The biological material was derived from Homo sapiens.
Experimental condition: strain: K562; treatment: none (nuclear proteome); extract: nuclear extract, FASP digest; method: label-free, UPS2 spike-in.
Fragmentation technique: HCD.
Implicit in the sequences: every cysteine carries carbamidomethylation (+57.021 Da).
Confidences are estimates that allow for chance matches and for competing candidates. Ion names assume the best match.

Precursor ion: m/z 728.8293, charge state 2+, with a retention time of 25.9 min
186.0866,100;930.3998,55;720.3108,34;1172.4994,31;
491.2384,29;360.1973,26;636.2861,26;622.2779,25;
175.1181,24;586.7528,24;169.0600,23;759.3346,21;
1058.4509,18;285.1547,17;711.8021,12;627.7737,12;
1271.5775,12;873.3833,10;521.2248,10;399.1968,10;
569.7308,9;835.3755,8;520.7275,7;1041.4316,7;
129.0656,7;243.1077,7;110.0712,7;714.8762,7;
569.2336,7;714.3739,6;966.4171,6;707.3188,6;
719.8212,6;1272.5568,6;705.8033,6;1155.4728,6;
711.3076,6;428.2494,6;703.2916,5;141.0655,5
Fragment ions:
110.07 → H immonium
169.06 → b2-17
175.12 → y1
186.09 → b2
243.11 → internal NQ
285.15 → b3
360.20 → y3
399.20 → b4
491.24 → y4
569.23 → b11-17^2+
569.73 → b11-17^2+ iso1
586.75 → y10^2+
622.28 → y5
627.77 → y11-17^2+
636.29 → y11^2+
719.82 → precursor-18^2+
720.31 → precursor-17^2+
759.33 → y6
835.38 → b8
873.38 → y7
930.40 → y8
966.42 → b9
1041.43 → y9-17
1058.45 → y9
1155.47 → y10-17
1172.50 → y10
1271.58 → y11
Best hit: GQVNQGNHMMGQR [0.99]
Modified residues: none
Chemical formula: C56H93N23O19S2
Precursor error: -1.3 ppm
Source protein: Protein SSXT (SS18, Q15532)
Location: 236-248